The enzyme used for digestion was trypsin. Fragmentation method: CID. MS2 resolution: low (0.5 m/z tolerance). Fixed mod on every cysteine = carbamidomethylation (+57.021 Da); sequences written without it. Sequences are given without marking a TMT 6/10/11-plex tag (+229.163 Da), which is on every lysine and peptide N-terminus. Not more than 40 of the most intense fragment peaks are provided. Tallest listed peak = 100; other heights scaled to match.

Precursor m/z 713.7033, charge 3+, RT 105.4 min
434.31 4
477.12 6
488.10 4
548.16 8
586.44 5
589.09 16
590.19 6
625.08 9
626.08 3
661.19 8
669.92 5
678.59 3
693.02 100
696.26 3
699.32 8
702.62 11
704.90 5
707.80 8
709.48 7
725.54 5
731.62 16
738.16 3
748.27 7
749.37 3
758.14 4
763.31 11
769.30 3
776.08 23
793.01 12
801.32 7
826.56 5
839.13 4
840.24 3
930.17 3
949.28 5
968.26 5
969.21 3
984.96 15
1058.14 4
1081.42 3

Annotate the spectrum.
488.10 y4 | 625.08 y5 | 738.16 y6 | 968.26 y8 | 1081.42 y9 | 669.92 y11 2+ | 776.08 y13 2+ | 589.09 b3 | 801.32 b5 | 930.17 b6 | 707.80 precursor-H2O 3+ | 590.19 b3 13C | 626.08 y5 13C | 969.21 y8 13C

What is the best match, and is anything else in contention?
* IMDPDEQLETLHEALR, 99%

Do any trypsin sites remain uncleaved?
The peptide contains none.

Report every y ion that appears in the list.
y4, y5, y6, y8, y9, y11 and y13.

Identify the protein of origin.
N-chimaerin (Chn1, Q91V57), residues 369 to 384.

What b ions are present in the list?
b3, b5 and b6.